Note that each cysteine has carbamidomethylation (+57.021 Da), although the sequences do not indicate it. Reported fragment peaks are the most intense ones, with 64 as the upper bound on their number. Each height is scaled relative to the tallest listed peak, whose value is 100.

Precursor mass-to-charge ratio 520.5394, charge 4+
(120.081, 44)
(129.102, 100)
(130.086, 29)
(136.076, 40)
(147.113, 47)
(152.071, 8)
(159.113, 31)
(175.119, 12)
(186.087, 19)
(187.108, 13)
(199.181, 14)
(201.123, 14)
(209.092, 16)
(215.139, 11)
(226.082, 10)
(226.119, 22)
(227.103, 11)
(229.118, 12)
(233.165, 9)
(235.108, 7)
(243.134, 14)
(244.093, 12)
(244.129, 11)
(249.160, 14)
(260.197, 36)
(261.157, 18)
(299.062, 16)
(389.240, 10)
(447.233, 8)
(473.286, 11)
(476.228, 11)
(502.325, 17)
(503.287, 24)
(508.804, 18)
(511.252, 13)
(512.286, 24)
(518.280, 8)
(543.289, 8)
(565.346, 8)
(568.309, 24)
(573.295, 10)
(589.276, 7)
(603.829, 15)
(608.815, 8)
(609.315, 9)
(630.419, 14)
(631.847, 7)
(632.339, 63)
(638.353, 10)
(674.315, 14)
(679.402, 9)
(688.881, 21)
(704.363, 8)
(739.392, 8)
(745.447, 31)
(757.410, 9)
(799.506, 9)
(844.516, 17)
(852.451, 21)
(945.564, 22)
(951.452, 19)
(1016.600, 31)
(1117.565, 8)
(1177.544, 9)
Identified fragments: no ion series assigned
Matches: not identified
Measured neutral mass: 2078.128 Da

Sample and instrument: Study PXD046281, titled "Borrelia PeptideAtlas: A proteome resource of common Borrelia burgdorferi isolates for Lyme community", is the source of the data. The sample was sourced from Borreliella burgdorferi.